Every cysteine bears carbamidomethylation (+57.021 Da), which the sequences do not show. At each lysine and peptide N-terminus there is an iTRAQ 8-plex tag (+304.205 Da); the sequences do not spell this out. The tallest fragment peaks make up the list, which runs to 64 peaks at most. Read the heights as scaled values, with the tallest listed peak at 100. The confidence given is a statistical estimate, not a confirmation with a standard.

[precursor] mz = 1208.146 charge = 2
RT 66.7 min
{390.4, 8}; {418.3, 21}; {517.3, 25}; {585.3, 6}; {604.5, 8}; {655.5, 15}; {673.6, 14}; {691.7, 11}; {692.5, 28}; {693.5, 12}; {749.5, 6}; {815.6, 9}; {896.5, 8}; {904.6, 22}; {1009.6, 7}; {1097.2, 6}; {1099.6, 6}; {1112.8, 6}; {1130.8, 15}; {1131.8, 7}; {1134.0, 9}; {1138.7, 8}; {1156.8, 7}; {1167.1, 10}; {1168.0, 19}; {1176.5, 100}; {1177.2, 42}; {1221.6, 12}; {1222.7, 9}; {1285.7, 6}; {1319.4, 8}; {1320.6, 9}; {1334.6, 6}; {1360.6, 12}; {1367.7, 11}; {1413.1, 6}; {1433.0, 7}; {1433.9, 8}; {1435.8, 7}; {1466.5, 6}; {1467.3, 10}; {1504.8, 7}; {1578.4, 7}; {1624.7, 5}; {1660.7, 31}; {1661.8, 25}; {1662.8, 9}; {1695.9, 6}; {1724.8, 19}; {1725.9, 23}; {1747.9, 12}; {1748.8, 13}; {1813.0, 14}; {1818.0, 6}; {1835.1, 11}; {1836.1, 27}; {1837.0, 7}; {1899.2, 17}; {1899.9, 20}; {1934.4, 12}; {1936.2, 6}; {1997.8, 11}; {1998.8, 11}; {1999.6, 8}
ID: LVSSPQTIM[Oxidation]ELFFQEVAR
Match confidence: confident, 99%
Alternative assignments: none
PTMs: oxidation on M9
Molecular formula: C102[13C]7H175N26[15N]O32S
Theoretical neutral mass: 2414.2822 Da
Intensity explained: 28%
Backbone bonds with an ion: 9 of 17
From protein: Nucleoporin 160 (Nup160, D3ZBL6)
Location: 785-802
Neutral mass: 2414.277 Da
Order taken from the database: P5-I8, F13-R18
Annotation:
749.5: y6
896.5: y7
1009.6: y8
1138.7: y9
1285.7: y10
1724.8: y14
1899.2: y16
1997.8: y17
418.3: b1
517.3: b2
604.5: b3
691.7: b4
1130.8: b8
585.3: y5-NH3
673.6: b4-H2O
1112.8: b8-H2O
390.4: a1
1131.8: b8+i
1725.9: y14+i
1998.8: y17+i

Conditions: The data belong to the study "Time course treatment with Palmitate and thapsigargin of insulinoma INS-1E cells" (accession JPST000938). Organism(s): Rattus rattus. Proteins digested, iTRAQ 8-plex labelled, pooled, fractionated by liquid chromatography (fractions each run separately), analysed by LC-MS/MS on LTQ Orbitrap Velos. Conditions of this sample: material: INS-1E insulinoma cells; strain: INS-1E. The protein sample was treated with trypsin for digestion. MS instrument: LTQ Orbitrap Velos | fragmentation: CID. Expect fragment mass errors of up to 0.5 m/z.